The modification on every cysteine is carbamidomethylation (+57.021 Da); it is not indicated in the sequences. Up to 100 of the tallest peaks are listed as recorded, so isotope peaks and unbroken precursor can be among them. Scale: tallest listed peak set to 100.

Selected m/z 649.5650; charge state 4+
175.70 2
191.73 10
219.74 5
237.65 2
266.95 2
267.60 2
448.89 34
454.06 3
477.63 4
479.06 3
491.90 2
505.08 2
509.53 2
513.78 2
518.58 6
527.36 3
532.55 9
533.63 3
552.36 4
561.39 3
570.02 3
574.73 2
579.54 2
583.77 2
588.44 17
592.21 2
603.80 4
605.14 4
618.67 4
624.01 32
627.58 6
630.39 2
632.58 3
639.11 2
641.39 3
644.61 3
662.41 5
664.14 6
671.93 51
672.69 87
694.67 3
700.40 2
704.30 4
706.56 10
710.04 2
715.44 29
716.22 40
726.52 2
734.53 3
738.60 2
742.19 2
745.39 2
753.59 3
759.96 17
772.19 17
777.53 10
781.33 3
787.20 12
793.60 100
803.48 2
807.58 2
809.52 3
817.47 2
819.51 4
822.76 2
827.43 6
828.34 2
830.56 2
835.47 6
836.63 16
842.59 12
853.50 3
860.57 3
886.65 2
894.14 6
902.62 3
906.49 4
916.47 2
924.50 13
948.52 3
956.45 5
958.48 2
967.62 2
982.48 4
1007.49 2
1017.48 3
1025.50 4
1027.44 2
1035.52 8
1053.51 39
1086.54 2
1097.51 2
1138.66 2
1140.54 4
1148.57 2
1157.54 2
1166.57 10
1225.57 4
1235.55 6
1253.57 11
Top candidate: AFTGREFDELSPAAQRDACLNAR
Confidence: high
Elemental formula: C109H171N35O37S; Calculated mass: 2594.2296 Da; Cleavages seen: 8 of 22; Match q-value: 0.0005; From protein: Calcium-transporting ATPase (ATP2A2, A0ABM5F2E0); Taxon: Pogona vitticeps; Observed mass: 2594.231 Da; Order not fixed by the main ion series: A1-E6, P12-R16, A18-R23
Matched peaks: y12 2+ 671.93 | b9 1053.51 | y13 2+ 715.44 | y14 2+ 772.19 | y15 2+ 836.63 | b8 924.50 | y21-H2O 3+ 787.20 | b11 1253.57 | y13-H2O 2+ 706.56 | b10 1166.57 | b9-H2O 1035.52 | y16 2+ 894.14 | b6 662.41 | b8-H2O 906.49 | y7 819.51 | y6 704.30 | b7 809.52

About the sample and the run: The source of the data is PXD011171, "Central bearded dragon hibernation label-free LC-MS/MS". The analysed material came from Pogona vitticeps. The protease used was trypsin. The measurements were made on Orbitrap Fusion Lumos. Fragment m/z values are accurate only to about 0.5.